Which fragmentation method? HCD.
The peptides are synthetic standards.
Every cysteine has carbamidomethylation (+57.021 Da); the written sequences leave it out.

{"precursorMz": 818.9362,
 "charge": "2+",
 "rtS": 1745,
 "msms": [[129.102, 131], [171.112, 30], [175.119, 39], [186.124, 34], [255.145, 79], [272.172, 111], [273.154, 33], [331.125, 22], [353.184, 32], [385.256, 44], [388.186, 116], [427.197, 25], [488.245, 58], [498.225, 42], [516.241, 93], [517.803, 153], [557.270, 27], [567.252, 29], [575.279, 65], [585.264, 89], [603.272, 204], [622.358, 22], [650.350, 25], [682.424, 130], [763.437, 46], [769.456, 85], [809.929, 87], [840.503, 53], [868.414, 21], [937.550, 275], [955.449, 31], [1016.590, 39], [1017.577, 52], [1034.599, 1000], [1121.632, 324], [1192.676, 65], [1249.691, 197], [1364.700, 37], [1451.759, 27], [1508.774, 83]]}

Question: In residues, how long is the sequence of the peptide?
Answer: Peptide length = 17 residues.

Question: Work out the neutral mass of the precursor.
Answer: Applying (m/z − 1.00728) × 2 yields 1635.858 Da.

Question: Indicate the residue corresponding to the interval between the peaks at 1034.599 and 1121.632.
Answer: With a residue mass of 87.032, serine (S) matches the gap of 87.033.

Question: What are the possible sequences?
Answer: KGSDGASPPASPSIIPR, 99%

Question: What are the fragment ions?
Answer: 175.119 [y1] | 186.124 [b2] | 255.145 [b3-18] | 272.172 [y2] | 273.154 [b3] | 331.125 [internal-SDGA] | 353.184 [internal-ASPP] | 385.256 [y3] | 388.186 [b4] | 427.197 [b5-18] | 488.245 [a6] | 498.225 [b6-18] | 516.241 [b6] | 517.803 [y10^2] | 575.279 [a7] | 585.264 [b7-18] | 603.272 [b7] | 682.424 [y6] | 769.456 [y7] | 809.929 [precursor-18^2] | 840.503 [y8] | 868.414 [b10] | 937.550 [y9] | 955.449 [b11] | 1016.590 [y10-18] | 1017.577 [y10-17] | 1034.599 [y10] | 1121.632 [y11] | 1192.676 [y12] | 1249.691 [y13] | 1451.759 [y15] | 1508.774 [y16]